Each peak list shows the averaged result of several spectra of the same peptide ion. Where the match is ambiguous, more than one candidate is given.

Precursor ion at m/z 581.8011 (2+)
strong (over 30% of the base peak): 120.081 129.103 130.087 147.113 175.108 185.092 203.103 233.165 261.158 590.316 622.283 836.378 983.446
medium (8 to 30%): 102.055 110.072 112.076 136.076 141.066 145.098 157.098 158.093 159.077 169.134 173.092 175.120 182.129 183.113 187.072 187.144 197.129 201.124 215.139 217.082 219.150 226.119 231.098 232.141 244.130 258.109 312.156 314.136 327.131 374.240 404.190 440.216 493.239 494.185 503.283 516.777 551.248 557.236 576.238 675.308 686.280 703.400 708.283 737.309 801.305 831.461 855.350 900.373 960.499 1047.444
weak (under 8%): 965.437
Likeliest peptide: TTEGALSEINK
Assignment confidence: firm, 99%
Formula: C48H83N13O20
Calculated mass: 1161.5877 Da
Intensity explained: 37%
Explained peaks: 102.055 = imm E, 129.103 = y1-H2O+, 130.087 = y1-NH3+, 147.113 = y1+, 175.108 = a2+, 185.092 = b2-H2O+, 203.103 = b2+, 244.130 = y2-NH3+, 258.109 = EGA internal, 261.158 = y2+, 314.136 = b3-H2O+, 374.240 = y3+, 503.283 = y4+, 590.316 = y5+, 703.400 = y6+, 831.461 = y8+, 960.499 = y9+

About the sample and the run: Sample organism: Escherichia coli. The fragmentation method was HCD.